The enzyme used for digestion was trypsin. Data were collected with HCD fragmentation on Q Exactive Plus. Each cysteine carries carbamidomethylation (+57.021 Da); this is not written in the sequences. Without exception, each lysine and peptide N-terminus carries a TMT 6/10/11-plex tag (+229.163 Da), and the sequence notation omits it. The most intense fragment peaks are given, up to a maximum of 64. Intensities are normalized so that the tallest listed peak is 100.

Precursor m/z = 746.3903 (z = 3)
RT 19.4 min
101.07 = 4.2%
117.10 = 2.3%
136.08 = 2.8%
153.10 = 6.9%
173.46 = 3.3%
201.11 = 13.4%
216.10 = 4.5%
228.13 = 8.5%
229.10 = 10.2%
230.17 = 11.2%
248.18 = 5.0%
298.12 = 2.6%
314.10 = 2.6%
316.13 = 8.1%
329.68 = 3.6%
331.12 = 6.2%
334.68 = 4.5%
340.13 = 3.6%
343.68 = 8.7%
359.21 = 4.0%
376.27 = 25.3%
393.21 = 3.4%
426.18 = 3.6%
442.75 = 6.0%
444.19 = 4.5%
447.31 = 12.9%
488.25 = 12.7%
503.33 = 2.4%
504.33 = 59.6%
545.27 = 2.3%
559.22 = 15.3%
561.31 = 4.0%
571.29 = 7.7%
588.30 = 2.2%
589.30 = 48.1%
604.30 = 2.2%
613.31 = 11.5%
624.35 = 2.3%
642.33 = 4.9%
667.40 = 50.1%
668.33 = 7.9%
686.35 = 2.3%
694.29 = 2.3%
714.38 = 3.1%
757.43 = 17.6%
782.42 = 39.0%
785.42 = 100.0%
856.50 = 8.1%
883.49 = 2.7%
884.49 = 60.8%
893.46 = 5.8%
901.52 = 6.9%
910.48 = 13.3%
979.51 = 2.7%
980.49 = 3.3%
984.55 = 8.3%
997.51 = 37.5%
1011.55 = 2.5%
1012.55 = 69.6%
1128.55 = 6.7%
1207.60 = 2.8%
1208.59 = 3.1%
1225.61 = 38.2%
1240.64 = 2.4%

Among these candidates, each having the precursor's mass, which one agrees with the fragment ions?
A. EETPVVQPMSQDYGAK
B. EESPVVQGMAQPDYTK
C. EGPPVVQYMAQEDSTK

A (EETPVVQPMSQDYGAK). Matched b and y ions stand at 18 for A, 3 for B and 2 for C.

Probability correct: 99%
Ions assigned:
ion	m/z
imm Q	101.07
imm Y	136.08
internal PM-CO	201.11
internal SQ	216.10
internal VQ	228.13
internal PM	229.10
whole tag	230.17
internal PMS-H2O	298.12
internal PMS	316.13
internal SQD	331.12
b1	359.21
y1	376.27
internal QPMS	444.19
y2	447.31
b2	488.25
y3	504.33
internal PMSQD	559.22
a3	561.31
b3-H2O	571.29
b3	589.30
y9-H2O++	604.30
y9++	613.31
y4	667.40
b4	686.35
a5	757.43
y5	782.42
b5	785.42
a6	856.50
b6	884.49
y6-NH3	893.46
y6	910.48
y7-H2O	979.51
y7-NH3	980.49
a7	984.55
y7	997.51
b7	1012.55
y8	1128.55
y9-H2O	1207.60
y9-NH3	1208.59
y9	1225.61
b9	1240.64